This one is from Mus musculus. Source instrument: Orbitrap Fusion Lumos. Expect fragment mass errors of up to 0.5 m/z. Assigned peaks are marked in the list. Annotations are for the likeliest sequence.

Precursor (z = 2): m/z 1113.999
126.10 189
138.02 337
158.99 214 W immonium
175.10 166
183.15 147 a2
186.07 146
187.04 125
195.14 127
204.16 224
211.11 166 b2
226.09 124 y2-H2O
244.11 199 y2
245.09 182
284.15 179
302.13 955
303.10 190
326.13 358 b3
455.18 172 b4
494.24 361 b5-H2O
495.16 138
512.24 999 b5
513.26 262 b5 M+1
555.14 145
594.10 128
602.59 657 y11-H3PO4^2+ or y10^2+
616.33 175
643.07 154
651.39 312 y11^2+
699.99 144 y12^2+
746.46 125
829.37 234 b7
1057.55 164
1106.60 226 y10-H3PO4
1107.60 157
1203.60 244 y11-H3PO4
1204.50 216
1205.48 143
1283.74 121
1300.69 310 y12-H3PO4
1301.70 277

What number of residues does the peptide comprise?
Residue count: 19.

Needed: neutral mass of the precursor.
With 1.00728 as the proton mass, (m/z − 1.00728) × 2 = 2225.983 Da.

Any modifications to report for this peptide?
Yes, cyclisation to pyroglutamate on the N-terminus and phosphorylation on S17.

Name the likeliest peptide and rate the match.
1) (-17.03)-QVDEGMWPPPNNLLNQS(+79.97)PK (0.99)

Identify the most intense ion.
The signal at m/z 512.24 corresponds to b5, namely the first 5 residues (QVDEG), charge 1+.

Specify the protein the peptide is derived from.
SRC kinase signaling inhibitor 1 (Srcin1, Q9QWI6), residues 895 to 913.